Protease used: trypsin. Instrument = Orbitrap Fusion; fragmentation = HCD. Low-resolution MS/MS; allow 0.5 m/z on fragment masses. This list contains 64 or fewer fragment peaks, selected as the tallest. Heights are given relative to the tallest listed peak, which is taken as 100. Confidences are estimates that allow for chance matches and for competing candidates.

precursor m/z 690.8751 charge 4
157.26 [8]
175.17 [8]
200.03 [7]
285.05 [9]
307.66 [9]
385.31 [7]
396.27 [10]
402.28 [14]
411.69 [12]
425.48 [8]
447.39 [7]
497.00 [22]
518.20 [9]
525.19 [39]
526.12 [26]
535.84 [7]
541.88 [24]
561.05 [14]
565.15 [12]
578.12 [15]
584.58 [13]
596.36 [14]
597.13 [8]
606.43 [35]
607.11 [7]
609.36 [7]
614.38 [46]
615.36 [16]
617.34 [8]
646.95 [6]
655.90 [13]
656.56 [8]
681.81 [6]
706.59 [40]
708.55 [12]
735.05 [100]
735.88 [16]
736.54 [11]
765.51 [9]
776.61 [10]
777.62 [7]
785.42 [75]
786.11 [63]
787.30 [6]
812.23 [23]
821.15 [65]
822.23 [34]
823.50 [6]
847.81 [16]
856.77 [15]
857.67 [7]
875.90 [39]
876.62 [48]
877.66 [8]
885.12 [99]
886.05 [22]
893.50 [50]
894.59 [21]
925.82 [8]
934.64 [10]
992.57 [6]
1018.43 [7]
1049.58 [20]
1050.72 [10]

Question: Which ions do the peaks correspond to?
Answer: 175.17 -> y1, 200.03 -> b3, 307.66 -> y5^2, 385.31 -> y3-NH3, 396.27 -> b5, 402.28 -> y3, 447.39 -> b12^2, 578.12 -> y11^2, 596.36 -> b16^2 or y5-H2O, 606.43 -> y12^2, 609.36 -> b8, 614.38 -> y5, 615.36 -> y5 isotope, 655.90 -> y13^2, 706.59 -> y14^2, 708.55 -> b9, 735.05 -> y15^2, 765.51 -> b10, 776.61 -> y16-H2O^2, 785.42 -> y16^2, 821.15 -> y17^2, 823.50 -> b22-H2O^2, 856.77 -> y18^2, 885.12 -> y19^2, 893.50 -> b12, 894.59 -> b12 isotope, 934.64 -> y20^2, 992.57 -> b13, 1049.58 -> b14, 1050.72 -> b14 isotope

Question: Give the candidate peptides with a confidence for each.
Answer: AAGPVGGVVGGAVGAATGTVGGVLGVDPDARR, secure, 99%

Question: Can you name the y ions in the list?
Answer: y1, y3, y5, y11, y12, y13, y14, y15, y16, y17, y18, y19 and y20.

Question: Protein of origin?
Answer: Carboxylesterase (KEC54_12470, A0A1P8QUP8), residues 40 to 71.

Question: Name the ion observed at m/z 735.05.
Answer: m/z 735.05 is labelled y15^2, which refers to the last 15 residues (GTVGGVLGVDPDARR), charge 2+.

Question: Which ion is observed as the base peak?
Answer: mz=735.05; ion=y15^2; description=the last 15 residues (GTVGGVLGVDPDARR), charge 2+